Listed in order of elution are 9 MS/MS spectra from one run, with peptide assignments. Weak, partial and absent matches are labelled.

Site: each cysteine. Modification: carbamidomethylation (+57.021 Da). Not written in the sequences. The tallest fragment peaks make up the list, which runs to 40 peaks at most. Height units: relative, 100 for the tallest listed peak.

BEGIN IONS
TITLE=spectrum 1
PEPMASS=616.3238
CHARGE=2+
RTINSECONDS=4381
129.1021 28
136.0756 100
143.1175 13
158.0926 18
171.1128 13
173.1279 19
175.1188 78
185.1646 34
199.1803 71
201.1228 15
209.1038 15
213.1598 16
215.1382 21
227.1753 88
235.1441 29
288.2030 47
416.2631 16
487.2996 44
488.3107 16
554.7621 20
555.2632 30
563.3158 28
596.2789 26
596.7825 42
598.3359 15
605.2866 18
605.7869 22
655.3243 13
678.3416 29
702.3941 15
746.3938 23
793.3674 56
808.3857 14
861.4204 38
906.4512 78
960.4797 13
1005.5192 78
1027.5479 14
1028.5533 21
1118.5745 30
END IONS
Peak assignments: y1 at 175.12 | y6 at 746.39 | y7 at 861.42 | b2 at 171.11 | y1-NH3 at 158.09 | a2 at 143.12
Peptide call: IGTVN(deam)SINWAR (confidence 98%)
Precursor mass error: -2.1 ppm; Cleavages seen: 4 of 10; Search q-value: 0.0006; Precursor neutral mass: 1230.633 Da; Residues the ladder does not order: I1-G2, T3-V4, S6-A10

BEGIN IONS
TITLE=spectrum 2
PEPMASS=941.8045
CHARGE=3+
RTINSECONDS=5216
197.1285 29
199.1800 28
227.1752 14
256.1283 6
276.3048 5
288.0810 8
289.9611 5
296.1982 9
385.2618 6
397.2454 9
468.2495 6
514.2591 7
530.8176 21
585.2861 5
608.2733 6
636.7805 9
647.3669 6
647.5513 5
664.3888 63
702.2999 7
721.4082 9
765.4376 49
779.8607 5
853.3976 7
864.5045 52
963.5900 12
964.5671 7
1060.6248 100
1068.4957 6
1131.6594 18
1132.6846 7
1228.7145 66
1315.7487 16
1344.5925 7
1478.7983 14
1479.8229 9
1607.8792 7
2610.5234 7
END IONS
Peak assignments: y6 at 664.39 | y7 at 765.44 | y8 at 864.50 | y10 at 1060.62 | y10++ at 530.82 | y11 at 1131.66 | y12 at 1228.71 | y13 at 1315.75 | y14 at 1478.80 | b2 at 227.18 | b6 at 585.29 | b9 at 853.40 | b12 at 1068.50 | y6-NH3 at 647.37 | a2 at 199.18 | int(PV) at 197.13 | int(SPA) at 256.13 | int(DGD) at 288.08 | int(PVV) at 296.20 | int(PVVT) at 397.25
Peptide call: LLDGDAGPNTGGM(ox)GAYSPAPVVTPALHAR via the M+2 peak (confidence 98%)
Cleavages seen: 12 of 28; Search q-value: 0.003; Precursor neutral mass: 2822.392 Da (M+2 peak); Residues the ladder does not order: D3-A6, G7-N9, T10-G12, M13-A15, P20-V21, P24-R29

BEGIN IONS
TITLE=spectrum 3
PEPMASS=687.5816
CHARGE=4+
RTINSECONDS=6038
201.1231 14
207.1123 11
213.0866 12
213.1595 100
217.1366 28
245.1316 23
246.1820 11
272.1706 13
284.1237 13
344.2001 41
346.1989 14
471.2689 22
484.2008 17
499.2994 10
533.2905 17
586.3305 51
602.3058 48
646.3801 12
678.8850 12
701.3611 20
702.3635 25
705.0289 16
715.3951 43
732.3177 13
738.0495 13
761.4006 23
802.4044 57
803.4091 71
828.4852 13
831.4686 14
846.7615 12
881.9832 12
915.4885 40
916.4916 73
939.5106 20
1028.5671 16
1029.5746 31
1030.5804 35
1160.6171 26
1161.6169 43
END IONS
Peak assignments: y5 at 533.29 | y6 at 646.38 | y7 at 761.40
Peptide call: MKDQAIVCNIGHFDN(deam)EIDIASVEK (confidence 30%); or MKDQAIVCN(deam)IGHFDNEIDIASVEK (confidence 20%); or MKDQ(deam)AIVCNIGHFDNEIDIASVEK (confidence 5%)
Precursor neutral mass: 2746.297 Da

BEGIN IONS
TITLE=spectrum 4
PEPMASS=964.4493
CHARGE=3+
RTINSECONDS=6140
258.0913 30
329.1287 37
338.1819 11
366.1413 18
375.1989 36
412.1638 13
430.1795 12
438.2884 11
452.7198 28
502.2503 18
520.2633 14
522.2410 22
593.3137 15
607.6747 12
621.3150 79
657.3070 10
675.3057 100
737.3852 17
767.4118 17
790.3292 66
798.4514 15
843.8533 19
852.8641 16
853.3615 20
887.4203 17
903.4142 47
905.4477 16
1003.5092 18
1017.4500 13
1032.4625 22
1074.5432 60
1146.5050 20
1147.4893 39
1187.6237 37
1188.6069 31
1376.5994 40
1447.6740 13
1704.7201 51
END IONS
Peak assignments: y3 at 375.20 | y6 at 675.31 | y7 at 790.33 | y8 at 903.41 | y9 at 1032.46 | y10 at 1146.51 | b4 at 522.24 | b5 at 621.32 | b8++ at 452.72 | b9 at 1003.51 | b9++ at 502.25 | b10 at 1074.54 | b11 at 1187.62 | y15-NH3++ at 843.85 | int(PC) at 258.09 | int(PCA) at 329.13 | int(PCAT) at 430.18 | int(PWHV) at 520.26
Peptide call: TPWHVPADVALPCATQNELN(deam)GQDAER via the M+1 peak (confidence 90%)
Cleavages seen: 12 of 25; Precursor neutral mass: 2890.326 Da (M+1 peak); Residues the ladder does not order: T1-H4, P6-D8, P12-Q16, G21-D23, A24-R26

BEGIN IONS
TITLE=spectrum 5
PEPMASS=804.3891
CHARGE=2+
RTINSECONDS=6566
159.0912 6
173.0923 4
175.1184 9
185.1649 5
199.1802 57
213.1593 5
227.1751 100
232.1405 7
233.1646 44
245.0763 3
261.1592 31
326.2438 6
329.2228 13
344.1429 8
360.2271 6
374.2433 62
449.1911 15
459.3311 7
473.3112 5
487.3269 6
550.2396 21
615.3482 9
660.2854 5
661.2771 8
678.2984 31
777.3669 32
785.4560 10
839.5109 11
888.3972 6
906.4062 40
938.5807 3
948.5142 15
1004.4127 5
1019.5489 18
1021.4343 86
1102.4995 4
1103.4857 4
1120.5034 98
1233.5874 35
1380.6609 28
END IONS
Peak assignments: y1 at 175.12 | y5 at 615.35 | y7 at 785.46 | y8 at 948.51 | y9 at 1019.55 | b2 at 173.09 | imm(W) at 159.09
Peptide call: TADN(deam)WAYGLPELTR (confidence 80%)
Precursor neutral mass: 1606.764 Da

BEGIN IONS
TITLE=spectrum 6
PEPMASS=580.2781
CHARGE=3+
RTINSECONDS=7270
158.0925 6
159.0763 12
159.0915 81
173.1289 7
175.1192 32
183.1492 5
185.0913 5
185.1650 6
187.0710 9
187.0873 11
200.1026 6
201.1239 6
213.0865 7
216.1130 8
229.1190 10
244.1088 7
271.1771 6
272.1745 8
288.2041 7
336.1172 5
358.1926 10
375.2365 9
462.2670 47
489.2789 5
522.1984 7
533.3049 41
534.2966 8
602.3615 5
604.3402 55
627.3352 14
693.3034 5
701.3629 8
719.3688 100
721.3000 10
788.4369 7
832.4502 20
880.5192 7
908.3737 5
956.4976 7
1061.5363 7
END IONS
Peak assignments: y1 at 175.12 | y2 at 288.20 | y3 at 375.24 | y4 at 462.27 | y5 at 533.30 | y6 at 604.34 | y7 at 719.37 | y8 at 832.45 | b3 at 200.10 | b7 at 721.30 | y1-NH3 at 158.09 | y2-NH3 at 271.18 | y7-H2O at 701.36 | a7 at 693.30 | int(AS) at 159.08 | int(SL-CO) at 173.13 | int(DA) at 187.07 | int(SL) at 201.12 | int(GW-CO) at 216.11 | int(ID) at 229.12 | int(GW) at 244.11 | int(N(deam)GY) at 336.12 | int(WN(deam)GY) at 522.20 | imm(W) at 159.09
Peptide call: AAGWN(deam)GYWIDAASSLR (confidence 90%)
Precursor mass error: +0.8 ppm; Cleavages seen: 10 of 15; Precursor neutral mass: 1737.812 Da; Residues the ladder does not order: A1-G3, W4-Y7

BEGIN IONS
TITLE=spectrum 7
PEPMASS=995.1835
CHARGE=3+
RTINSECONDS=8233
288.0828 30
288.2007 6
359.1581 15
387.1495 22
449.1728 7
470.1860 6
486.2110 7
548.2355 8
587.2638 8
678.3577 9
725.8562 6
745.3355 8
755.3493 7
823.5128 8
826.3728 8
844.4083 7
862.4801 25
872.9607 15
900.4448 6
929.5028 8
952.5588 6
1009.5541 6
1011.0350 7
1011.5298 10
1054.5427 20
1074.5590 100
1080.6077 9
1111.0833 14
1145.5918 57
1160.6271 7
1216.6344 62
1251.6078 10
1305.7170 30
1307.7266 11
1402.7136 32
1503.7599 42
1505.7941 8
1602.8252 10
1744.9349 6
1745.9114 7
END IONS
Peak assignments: y2 at 288.20 | y7 at 823.51 | y8 at 952.56 | y9 at 1080.61 | y11 at 1307.73 | y16 at 1744.93 | y16++ at 872.96 | y17++ at 929.50 | y18++ at 1011.04 | y19++ at 1054.54 | y20++ at 1111.08 | y21++ at 1160.63 | y22-NH3++ at 1216.63 | b7-NH3 at 745.34 | y18++ isotope at 1011.53
Peptide call: LTN(deam)GFEVISYIGGEGHNLQEHSVVLIR via the M+1 peak (confidence 90%)
Cleavages seen: 11 of 26; Precursor neutral mass: 2982.529 Da (M+1 peak); Residues the ladder does not order: L1-E6, G12-H16, N17-L18, H21-L25, I26-R27

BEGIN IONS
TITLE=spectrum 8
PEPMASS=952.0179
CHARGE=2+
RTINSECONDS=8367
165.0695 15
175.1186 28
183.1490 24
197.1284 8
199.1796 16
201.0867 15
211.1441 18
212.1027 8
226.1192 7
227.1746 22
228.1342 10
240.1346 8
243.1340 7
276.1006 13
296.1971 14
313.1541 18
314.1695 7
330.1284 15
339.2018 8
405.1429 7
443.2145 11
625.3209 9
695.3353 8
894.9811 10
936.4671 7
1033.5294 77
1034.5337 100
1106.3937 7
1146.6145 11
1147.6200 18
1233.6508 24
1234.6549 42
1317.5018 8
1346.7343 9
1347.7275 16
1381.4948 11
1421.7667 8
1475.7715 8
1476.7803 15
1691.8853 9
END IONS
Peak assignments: y1 at 175.12 | y5 at 695.34 | y9 at 1033.53 | y10 at 1146.61 | y11 at 1233.65 | y12 at 1346.73 | y13 at 1475.77 | b2 at 227.17 | a2 at 199.18 | int(PAA) at 240.13 | int(LAE) at 314.17 | int(AEE) at 330.13 | int(PAAV) at 339.20 | int(LAEE) at 443.21 | y9 isotope at 1034.53 | y10 isotope at 1147.62 | y11 isotope at 1234.65 | y12 isotope at 1347.73 | y13 isotope at 1476.78
Peptide call: LLAEELSLPAAVLYEDR via the M+1 peak (confidence 99%)
Cleavages seen: 8 of 16; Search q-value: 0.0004; Precursor neutral mass: 1902.021 Da (M+1 peak); Residues the ladder does not order: A3-E4, P9-V12, L13-D16

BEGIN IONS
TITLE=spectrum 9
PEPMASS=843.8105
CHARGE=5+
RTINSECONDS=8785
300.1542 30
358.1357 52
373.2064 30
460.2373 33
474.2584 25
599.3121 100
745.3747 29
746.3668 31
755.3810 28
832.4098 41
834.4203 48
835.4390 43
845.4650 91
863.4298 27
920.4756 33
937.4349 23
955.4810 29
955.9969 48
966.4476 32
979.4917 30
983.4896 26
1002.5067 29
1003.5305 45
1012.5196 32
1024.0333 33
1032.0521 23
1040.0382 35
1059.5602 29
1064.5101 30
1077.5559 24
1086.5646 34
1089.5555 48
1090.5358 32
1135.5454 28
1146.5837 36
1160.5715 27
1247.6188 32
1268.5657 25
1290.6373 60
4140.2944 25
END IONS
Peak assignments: y3 at 373.21 | y4 at 460.24 | y7 at 745.37 | y8 at 832.41 | y10 at 1002.51 | y11 at 1089.56 | y12 at 1160.57 | b7 at 834.42 | b8++ at 474.26 | b31+++ at 1090.54 | int(EAV) at 300.15
Peptide call: EVHHFALLAGYGAEAVHPYLAMETLADM(ox)ASGLSGDLSPEK via the M+1 peak (confidence 45%); or EVHHFALLAGYGAEAVHPYLAM(ox)ETLADMASGLSGDLSPEK via the M+1 peak (confidence 40%)
The doubt is over which residue is modified.
Precursor neutral mass: 4214.016 Da (M+1 peak)

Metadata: Origin (species): Cupriavidus metallidurans CH34. Conditions of this sample: medium: Tris-buffered mineral salt medium with sodium gluconate. The proteins underwent trypsin digestion. MS/MS on Orbitrap Exploris 480, fragmentation by HCD.